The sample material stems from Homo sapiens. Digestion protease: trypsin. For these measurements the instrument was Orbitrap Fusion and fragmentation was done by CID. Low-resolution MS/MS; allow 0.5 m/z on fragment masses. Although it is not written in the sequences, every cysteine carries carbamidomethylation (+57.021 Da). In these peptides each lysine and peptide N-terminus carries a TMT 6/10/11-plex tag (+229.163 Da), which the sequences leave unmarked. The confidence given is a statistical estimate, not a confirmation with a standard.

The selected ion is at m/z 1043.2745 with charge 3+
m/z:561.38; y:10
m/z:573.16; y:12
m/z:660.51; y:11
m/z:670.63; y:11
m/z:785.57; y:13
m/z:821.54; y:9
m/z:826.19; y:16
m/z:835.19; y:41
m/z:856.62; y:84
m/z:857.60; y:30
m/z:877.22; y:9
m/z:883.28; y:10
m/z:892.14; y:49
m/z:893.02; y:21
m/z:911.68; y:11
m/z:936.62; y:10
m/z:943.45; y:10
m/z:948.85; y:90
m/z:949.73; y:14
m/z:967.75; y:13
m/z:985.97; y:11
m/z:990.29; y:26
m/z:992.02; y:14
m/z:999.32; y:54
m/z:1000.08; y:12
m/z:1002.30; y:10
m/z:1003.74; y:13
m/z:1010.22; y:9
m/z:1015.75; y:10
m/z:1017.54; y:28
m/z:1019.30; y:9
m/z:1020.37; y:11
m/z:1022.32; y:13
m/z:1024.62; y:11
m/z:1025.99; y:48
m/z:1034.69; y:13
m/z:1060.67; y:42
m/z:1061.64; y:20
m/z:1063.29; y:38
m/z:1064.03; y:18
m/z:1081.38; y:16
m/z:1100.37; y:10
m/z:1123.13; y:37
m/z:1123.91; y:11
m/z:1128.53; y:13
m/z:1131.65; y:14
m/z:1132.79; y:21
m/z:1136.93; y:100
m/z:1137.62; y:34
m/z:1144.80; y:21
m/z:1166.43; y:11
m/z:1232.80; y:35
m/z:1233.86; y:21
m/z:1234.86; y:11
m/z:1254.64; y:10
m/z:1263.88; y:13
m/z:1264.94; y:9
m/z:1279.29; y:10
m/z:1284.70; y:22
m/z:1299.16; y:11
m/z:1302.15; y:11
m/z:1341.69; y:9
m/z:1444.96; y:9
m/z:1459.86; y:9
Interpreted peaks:
m/z 1136.93: b17^2
m/z 948.85: b13^2
m/z 856.62: y6
m/z 999.32: b14^2
m/z 892.14: b12^2
m/z 1060.67: y8
m/z 835.19: b11^2
m/z 1063.29: b16^2
m/z 1232.80: y10
m/z 857.60: y6 13C
m/z 990.29: b14-H2O^2
m/z 1284.70: y20^2 or b20^2
m/z 1144.80: b6
m/z 1233.86: y10 13C
m/z 1061.64: y8 13C
m/z 826.19: b11-H2O^2
m/z 1131.65: y9
m/z 785.57: b10^2
m/z 1034.69: b15^2
m/z 1003.74: y7
m/z 573.16: b6^2
m/z 660.51: y4
m/z 561.38: y3
m/z 1459.86: y12
Interpretation: NESNIKPVQTVNITAGFPVVGQK (confidence 99%)
Modifications: only the fixed ones
Elemental formula: C132[13C]12H238N33[15N]3O40
Cleavages seen: 11 of 22
Protein's organism: Homo sapiens
Observed mass: 3126.802 Da
Stretches of unproven order: N1-K6, P7-T10, P18-V19, G21-K23